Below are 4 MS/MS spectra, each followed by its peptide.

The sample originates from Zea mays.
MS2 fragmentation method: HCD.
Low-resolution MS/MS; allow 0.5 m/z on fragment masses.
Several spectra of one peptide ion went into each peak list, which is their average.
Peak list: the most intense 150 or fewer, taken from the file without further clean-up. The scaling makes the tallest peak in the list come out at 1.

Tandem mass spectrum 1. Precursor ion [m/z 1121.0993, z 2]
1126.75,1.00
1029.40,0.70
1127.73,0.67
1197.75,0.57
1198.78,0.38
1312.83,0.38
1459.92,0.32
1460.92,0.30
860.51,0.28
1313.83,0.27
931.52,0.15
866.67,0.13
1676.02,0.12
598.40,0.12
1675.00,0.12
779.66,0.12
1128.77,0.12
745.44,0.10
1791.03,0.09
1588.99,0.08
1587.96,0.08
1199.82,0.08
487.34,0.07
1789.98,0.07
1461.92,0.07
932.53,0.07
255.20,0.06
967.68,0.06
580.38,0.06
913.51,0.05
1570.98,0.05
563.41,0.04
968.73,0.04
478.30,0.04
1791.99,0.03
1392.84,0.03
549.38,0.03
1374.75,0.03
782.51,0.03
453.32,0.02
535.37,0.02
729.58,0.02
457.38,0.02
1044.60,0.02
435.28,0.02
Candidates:
- IAPGLDSQFDAPYSLPLLAPR (secure)
Monoisotopic mass: 2240.1841 Da
Stretches of unproven order: I1-A2, P3-L5, P12-Y13, L15-R21
What each peak is: y2-NH3+ at 255.20, b6-H2O+ at 549.38, y7+ at 779.66, b8+ at 782.51, y8+ at 866.67, y19++ at 1029.40, b10+ at 1044.60, y10+ at 1126.75, y10+ isotope at 1127.73, y11+ at 1197.75, y11+ isotope at 1198.78, y12+ at 1312.83, y12+ isotope at 1313.83, y13+ at 1459.92, y13+ isotope at 1460.92, y14-NH3+ at 1570.98, y14+ at 1587.96, y14+ isotope at 1588.99, y15+ at 1675.00, y15+ isotope at 1676.02, y16+ at 1789.98, y16+ isotope at 1791.03

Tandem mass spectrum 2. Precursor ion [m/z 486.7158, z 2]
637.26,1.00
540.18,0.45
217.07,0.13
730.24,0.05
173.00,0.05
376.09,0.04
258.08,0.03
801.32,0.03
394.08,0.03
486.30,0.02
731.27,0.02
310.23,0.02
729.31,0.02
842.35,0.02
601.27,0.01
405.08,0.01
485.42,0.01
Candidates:
- GDYPFSMR (probable)
Monoisotopic mass: 971.4171 Da
Stretches of unproven order: G1-D2, F5-R8
What each peak is: b2+ at 173.00, b4++ at 217.07, y5-H2O++ at 310.23, y3-NH3+ at 376.09, y4+ at 540.18, y5+ at 637.26

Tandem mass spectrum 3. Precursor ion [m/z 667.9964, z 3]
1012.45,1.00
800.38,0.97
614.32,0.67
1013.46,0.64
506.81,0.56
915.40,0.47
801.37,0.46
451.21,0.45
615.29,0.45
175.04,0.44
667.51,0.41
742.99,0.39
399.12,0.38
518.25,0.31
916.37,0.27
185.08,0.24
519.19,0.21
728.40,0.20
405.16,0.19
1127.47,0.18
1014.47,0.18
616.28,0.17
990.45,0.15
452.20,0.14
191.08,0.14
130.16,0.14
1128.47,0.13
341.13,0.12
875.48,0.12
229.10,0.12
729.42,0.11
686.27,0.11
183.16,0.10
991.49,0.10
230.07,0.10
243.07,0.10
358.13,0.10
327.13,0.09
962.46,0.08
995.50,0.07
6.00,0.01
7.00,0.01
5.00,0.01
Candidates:
- FKELPPYDPDWYYIR (secure)
Monoisotopic mass: 2000.9672 Da
Stretches of unproven order: F1-E3, P5-Y7, Y13-I14
What each peak is: y1+ at 175.04, b3+ at 405.16, y3+ at 451.21, y3+ isotope at 452.20, y7++ at 506.81, b4+ at 518.25, y4+ at 614.32, y11++ at 742.99, y5+ at 800.38, y5+ isotope at 801.37, b7+ at 875.48, y6+ at 915.40, y6+ isotope at 916.37, a8+ at 962.46, b8+ at 990.45, b8+ isotope at 991.49, y7-NH3+ at 995.50, y7+ at 1012.45, y7+ isotope at 1013.46, y8+ at 1127.47, y8+ isotope at 1128.47

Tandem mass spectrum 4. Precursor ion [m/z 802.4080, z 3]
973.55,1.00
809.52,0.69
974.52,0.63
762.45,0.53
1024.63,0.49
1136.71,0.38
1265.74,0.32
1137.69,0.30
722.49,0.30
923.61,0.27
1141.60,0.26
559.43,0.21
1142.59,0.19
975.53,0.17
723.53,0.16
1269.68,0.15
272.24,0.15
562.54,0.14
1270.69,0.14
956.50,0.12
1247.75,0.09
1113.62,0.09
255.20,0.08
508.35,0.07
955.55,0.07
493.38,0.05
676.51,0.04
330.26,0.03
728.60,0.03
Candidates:
- FREEAEPNPAQITLSYTVSPR (secure)
Monoisotopic mass: 2404.2023 Da
Stretches of unproven order: F1-E6, P7-N8, P9-A10, I12-L14, T17-S19, P20-R21
What each peak is: y2-NH3+ at 255.20, y2+ at 272.24, y5+ at 559.43, b10-H2O++ or b4+ at 562.54, y6+ at 722.49, y6+ isotope at 723.53, b6+ at 762.45, y7+ at 809.52, b8-H2O+ at 955.55, b8-NH3+ at 956.50, b8+ at 973.55, a10+ at 1113.62, y10+ at 1136.71, y10+ isotope at 1137.69, b10+ at 1141.60, b10+ isotope at 1142.59, y11-NH3+ at 1247.75, b11+ at 1269.68, b11+ isotope at 1270.69